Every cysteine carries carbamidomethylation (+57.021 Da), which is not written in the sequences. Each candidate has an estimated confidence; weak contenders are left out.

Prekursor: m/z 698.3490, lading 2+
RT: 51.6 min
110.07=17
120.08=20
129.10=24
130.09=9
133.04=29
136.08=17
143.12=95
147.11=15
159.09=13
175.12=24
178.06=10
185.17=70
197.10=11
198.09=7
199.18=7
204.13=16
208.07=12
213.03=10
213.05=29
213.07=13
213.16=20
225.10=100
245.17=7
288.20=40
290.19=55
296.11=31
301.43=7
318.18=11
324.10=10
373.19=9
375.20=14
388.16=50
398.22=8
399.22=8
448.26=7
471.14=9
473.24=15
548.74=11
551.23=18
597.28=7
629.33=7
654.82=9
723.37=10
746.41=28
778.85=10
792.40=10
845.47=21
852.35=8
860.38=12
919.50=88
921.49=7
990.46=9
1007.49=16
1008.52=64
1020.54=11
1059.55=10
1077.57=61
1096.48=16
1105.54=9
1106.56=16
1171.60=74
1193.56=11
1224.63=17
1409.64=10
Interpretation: SHYYVTIEDLR
Conf.: 99%
Formula: C63H94N16O20
Calculated mass: 1394.6830 Da
Mass error: +0.3 ppm
Explained intensity: 28%
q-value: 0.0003
Peptide ends: one end was not made by the enzyme
Residues whose order the peaks leave open: S1-H2, T6-D9
Peak annotations: 110.07 is immonium H, 136.08 is immonium Y, 175.12 is y_1, 197.10 is a_2, 225.10 is b_2, 288.20 is y_2, 388.16 is b_3, 551.23 is b_4, 746.41 is y_6, 845.47 is y_7, 1171.60 is y_9

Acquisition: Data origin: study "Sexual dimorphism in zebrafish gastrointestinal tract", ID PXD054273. Sample source (organism): Danio rerio. Conditions of this sample: material: gastrointestinal tract. Protein cleavage by trypsin. Fragment spectra were generated by HCD and measured on Q Exactive HF.